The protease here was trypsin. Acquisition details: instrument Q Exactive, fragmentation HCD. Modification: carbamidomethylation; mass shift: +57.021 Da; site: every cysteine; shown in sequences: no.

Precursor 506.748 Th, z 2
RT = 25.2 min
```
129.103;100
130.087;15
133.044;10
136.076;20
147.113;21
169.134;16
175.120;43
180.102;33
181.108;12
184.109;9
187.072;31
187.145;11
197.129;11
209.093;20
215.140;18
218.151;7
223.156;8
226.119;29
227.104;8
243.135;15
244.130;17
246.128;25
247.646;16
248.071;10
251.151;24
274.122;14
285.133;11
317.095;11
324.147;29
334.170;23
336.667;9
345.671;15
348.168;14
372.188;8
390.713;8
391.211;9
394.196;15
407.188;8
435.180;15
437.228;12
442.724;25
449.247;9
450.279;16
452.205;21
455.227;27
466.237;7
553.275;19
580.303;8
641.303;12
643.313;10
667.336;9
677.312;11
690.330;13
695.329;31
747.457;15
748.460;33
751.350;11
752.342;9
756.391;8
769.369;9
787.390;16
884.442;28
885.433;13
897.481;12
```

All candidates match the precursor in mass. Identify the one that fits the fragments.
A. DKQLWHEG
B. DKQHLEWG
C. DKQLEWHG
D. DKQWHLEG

Option D: DKQWHLEG.

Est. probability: 0.95
Fragment annotation: 187.072: y2-H2O; 226.119: b2-H2O; 227.104: b2-NH3; 244.130: b2; 348.168: b5++; 372.188: b3; 455.227: y4; 641.303: y5; 667.336: a5; 677.312: b5-H2O; 695.329: b5; 751.350: y6-H2O; 752.342: y6-NH3; 769.369: y6